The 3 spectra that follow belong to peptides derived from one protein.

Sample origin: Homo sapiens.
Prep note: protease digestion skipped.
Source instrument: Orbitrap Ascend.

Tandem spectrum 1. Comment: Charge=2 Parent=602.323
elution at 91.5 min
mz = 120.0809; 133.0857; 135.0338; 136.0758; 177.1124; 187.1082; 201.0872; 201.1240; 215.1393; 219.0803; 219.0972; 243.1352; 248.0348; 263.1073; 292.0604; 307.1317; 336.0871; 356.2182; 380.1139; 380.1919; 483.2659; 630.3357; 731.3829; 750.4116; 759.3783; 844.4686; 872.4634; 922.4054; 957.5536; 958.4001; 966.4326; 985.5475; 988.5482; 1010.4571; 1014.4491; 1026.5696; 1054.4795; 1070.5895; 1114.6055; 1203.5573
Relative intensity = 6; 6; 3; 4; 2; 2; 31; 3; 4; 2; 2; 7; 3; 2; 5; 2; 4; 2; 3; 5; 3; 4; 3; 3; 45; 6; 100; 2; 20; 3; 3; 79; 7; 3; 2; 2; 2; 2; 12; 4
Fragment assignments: 120.0809 immonium F, 201.0872 y(2)-H2O, 215.1393 internal EL-CO, 219.0972 y(2), 243.1352 internal EL, 356.2182 internal ELL, 380.1919 b(7)²⁺, 483.2659 b(5), 630.3357 b(6), 731.3829 a(7), 759.3783 b(7), 844.4686 a(8), 872.4634 b(8), 957.5536 a(9), 985.5475 b(9)
Best hit: RPGTAFELLEA
Confidence: confident

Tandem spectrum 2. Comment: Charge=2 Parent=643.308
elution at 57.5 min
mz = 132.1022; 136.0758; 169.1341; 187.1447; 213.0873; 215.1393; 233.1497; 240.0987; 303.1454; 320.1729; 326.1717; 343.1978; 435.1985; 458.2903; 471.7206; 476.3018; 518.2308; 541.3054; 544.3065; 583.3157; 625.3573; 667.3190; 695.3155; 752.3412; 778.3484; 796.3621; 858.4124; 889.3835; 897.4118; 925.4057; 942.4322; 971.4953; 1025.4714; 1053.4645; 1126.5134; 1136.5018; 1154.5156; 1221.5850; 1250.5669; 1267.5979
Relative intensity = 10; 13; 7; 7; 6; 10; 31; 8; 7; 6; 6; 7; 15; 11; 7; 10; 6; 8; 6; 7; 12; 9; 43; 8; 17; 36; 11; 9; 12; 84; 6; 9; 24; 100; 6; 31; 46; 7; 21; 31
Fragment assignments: 132.1022 y(1), 136.0758 immonium Y, 213.0873 internal DP, 215.1393 y(2)-H2O, 233.1497 y(2), 303.1454 b(2)-NH3, 320.1729 b(2), 343.1978 y(3)-H2O, 435.1985 b(3), 518.2308 b(8)-H2O²⁺, 667.3190 a(5), 695.3155 b(5), 778.3484 b(6)-H2O, 796.3621 b(6), 897.4118 a(7), 925.4057 b(7), 1025.4714 a(8), 1053.4645 b(8), 1126.5134 a(9), 1136.5018 b(9)-H2O, 1154.5156 b(9)
Best hit: YRDPYTEQTI
Confidence: confident

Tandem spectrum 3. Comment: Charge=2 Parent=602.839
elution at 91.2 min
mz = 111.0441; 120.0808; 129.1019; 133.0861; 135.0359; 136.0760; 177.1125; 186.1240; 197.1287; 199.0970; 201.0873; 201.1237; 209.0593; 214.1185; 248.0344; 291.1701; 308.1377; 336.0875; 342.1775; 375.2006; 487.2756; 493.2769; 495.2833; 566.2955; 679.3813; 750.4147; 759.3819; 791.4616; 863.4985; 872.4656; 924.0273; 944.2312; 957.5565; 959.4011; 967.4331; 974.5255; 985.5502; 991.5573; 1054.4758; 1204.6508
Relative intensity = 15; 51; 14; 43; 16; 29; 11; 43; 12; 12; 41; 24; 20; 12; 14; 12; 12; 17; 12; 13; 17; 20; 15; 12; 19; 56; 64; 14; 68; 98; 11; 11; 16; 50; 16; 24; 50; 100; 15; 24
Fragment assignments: 136.0760 immonium Y, 186.1240 a(2), 214.1185 b(2), 342.1775 b(3), 487.2756 y(8)-H2O²⁺, 566.2955 y(4), 679.3813 y(5), 750.4147 y(6), 863.4985 y(7), 974.5255 y(8)-NH3, 991.5573 y(8)
Best hit: NVQIALDYLR
Confidence: confident

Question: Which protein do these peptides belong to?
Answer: Plectin (PLEC, Q15149).